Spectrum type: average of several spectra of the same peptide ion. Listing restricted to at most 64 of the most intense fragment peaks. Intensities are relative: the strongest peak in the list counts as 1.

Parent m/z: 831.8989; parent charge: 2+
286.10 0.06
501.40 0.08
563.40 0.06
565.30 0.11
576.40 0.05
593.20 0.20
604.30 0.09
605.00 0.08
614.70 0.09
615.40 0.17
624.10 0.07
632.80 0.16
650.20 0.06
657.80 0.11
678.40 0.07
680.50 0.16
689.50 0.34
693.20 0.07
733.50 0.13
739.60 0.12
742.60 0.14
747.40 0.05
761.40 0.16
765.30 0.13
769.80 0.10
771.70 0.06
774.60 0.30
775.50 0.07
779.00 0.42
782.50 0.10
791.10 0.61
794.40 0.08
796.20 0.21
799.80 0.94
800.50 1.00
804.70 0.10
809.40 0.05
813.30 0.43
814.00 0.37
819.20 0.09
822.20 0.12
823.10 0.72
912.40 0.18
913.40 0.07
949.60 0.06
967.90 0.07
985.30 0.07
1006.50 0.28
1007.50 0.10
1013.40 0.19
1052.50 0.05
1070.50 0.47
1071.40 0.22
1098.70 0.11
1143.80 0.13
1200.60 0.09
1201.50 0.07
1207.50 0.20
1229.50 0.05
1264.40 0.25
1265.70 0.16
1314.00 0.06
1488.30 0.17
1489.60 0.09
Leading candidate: DAVIGHGTSFLM(+15.99)QDR
How sure: 98%
Not ruled out: -
Intensity explained: 35% | Backbone bonds with an ion: 8 of 14 | Species: Schizosaccharomyces pombe | Residues whose order the peaks leave open: A2-V3, S9-F10, L11-R15
Peak annotations:
286.10	b3
565.30	y4 or a6
593.20	b6
604.30	y10++
632.80	y11++
650.20	b7
678.40	y5
680.50	y12-H2O++
689.50	y12++
765.30	y14-H2O++
774.60	y14++
823.10	prec-H2O++
912.40	y7
913.40	y7 isotope
985.30	b10
1013.40	y8
1052.50	y9-H2O
1070.50	y9
1071.40	y9 isotope
1207.50	y10
1264.40	y11

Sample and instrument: Organism of origin: Schizosaccharomyces pombe. Fragmentation | CID. Fragment tolerance: 0.5 m/z.